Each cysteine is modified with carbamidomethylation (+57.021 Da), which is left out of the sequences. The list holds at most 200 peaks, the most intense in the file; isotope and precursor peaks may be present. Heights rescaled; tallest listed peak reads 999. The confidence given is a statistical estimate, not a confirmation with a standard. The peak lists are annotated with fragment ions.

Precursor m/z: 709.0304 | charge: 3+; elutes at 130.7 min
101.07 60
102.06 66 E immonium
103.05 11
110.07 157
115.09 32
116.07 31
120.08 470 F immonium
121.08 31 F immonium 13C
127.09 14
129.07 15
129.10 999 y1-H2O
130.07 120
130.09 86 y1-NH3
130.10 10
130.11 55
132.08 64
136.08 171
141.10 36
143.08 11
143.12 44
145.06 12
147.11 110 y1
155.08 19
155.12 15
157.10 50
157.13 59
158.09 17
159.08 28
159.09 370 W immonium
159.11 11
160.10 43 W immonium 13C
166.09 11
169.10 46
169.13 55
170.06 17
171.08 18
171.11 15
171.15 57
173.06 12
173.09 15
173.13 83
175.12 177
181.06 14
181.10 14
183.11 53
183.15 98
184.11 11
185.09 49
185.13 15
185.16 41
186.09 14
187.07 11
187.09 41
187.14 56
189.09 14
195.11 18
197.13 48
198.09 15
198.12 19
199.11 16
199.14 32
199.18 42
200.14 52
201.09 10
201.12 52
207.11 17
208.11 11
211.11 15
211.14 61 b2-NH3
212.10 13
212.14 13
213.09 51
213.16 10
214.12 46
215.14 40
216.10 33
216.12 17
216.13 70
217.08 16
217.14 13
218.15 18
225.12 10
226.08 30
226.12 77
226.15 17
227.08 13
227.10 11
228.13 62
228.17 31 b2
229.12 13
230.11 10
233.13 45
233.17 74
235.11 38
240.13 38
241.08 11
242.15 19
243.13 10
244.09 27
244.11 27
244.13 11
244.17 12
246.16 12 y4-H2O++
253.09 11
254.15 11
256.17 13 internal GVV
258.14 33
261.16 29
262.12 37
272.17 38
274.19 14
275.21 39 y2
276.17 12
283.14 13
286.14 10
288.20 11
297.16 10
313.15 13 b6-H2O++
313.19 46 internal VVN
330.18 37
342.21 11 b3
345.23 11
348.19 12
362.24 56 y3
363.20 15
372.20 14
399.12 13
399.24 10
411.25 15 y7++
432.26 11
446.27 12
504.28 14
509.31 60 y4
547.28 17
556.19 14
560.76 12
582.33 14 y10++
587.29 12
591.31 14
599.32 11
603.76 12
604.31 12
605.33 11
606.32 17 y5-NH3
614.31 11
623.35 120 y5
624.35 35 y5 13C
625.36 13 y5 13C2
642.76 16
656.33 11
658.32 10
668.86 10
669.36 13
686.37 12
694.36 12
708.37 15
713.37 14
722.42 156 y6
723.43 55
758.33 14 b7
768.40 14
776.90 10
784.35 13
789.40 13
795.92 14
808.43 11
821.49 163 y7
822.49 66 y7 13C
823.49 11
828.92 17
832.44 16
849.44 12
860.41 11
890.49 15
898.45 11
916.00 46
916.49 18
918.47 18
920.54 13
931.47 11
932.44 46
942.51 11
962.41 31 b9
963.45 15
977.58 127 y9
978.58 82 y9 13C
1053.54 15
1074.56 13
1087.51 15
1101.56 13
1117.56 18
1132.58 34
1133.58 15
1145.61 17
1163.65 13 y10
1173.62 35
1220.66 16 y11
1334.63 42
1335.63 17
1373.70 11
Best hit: VKNEGDDFGWGVVVNFSKK
Confidence: 99%
Other contenders: none close
Share of listed intensity explained: 43%
Bonds covered: 13 of 18
Protein match: Exosome RNA helicase MTR4 (MTREX, P42285)
Species: Homo sapiens
Observed mass: 2124.069 Da

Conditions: The sample material stems from Homo sapiens. Cells fractionated into secreted, cytoplasmic and nuclear fractions; nuclear proteins digested; data-dependent bottom-up LC-MS/MS on Q Exactive Orbitrap; MaxQuant label-free quantification. Sample details: material: primary fibroblasts; treatment: untreated control; extract: nuclear protein fraction; method: LC-MS/MS Q Exactive, data-dependent, label-free. The proteins underwent trypsin digestion. The fragmentation method was HCD.